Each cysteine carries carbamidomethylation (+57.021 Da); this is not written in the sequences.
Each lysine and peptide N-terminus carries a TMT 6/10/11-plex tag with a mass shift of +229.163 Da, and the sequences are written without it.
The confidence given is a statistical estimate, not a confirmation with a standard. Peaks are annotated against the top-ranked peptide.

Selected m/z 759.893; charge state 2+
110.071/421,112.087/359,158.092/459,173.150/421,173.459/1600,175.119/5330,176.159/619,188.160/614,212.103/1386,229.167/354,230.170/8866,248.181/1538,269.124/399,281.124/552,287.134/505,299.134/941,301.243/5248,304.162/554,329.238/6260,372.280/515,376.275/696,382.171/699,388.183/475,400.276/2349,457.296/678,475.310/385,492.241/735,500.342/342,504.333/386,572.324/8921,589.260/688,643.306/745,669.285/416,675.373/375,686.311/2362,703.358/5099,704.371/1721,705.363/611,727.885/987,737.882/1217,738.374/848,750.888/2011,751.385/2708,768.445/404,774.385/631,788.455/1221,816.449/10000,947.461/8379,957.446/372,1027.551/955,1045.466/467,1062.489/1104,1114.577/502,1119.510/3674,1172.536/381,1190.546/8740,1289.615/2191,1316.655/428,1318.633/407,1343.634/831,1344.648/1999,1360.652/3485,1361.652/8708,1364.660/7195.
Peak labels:
| m/z | ion |
|---|---|
| 175.119 | y1+ |
| 304.162 | y2+ |
| 492.241 | y4+ |
| 947.461 | y8+ |
| 1062.489 | y9+ |
| 1119.510 | y10+ |
| 1190.546 | y11+ |
| 329.238 | b1+ |
| 400.276 | b2+ |
| 457.296 | b3+ |
| 572.324 | b4+ |
| 703.358 | b5+ |
| 816.449 | b6+ |
| 1027.551 | b8+ |
| 1114.577 | b9+ |
| 158.092 | y1-NH3+ |
| 287.134 | y2-NH3+ |
| 388.183 | y3-NH3+ |
| 589.260 | y5-NH3+ |
| 686.311 | y6-NH3+ |
| 1045.466 | y9-NH3+ |
| 1172.536 | y11-H2O+ |
| 301.243 | a1+ |
| 372.280 | a2+ |
| 675.373 | a5+ |
| 788.455 | a6+ |
| 750.888 | precursor-H2O++ |
| 751.385 | precursor-NH3++ |
| 212.103 | internal PN |
| 281.124 | internal PNS-H2O |
| 299.134 | internal PNS |
| 112.087 | immonium R-NH3 |
| 230.170 | intact tag |
Top hit: VAGDMLPNSTER
Chance of being right: 99%
Modified residues: only the fixed ones
Formula: C60[13C]4H108N17[15N]O22S
Matched intensity: 69%
Precursor neutral mass: 1517.771 Da
Peptide ends: one end was not made by the enzyme
Residues whose order the peaks leave open: P7-N8

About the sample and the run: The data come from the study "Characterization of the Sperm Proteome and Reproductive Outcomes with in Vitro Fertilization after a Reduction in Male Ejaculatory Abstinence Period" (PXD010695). Species of origin: Homo sapiens. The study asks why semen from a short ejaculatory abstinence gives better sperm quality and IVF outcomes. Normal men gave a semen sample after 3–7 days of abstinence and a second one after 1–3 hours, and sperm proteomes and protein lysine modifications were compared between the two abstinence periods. enzyme=trypsin. Spectra were acquired by HCD fragmentation; the instrument was Orbitrap Fusion.